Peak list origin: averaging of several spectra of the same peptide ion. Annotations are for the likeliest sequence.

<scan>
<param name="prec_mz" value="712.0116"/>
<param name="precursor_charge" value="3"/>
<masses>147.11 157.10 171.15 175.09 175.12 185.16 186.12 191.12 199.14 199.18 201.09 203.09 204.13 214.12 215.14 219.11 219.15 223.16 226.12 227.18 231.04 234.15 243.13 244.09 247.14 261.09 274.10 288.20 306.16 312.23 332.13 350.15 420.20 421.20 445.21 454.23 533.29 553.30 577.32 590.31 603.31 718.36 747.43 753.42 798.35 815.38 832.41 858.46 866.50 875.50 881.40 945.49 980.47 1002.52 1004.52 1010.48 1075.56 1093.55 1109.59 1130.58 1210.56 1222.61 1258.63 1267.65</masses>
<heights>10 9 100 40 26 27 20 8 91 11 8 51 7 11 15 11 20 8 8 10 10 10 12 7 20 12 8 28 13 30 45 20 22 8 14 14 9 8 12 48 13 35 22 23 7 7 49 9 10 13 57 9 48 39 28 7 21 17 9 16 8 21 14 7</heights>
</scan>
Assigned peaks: 171.15 (a2), 175.12 (y1), 199.14 (b2), 306.16 (y2), 312.23 (b3), 420.20 (y3), 533.29 (y4), 590.31 (y5), 815.38 (y7-17), 832.41 (y7), 945.49 (y8), 1002.52 (y9), 1130.58 (y10), 1258.63 (y12)
Likeliest peptide: VVIVGC(gsh)GAQGLNQGLNMR (0.99)
Modifications: glutathionylation on C6
Intensity explained: 36%
Protein: Ketol-acid reductoisomerase (NADP(+)) (ilvC, P05793)
Residues: 40-57
Order taken from the database: V4-C6, G7-A8, N12-Q13

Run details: Origin (species): Escherichia coli. For these spectra the fragmentation method was HCD.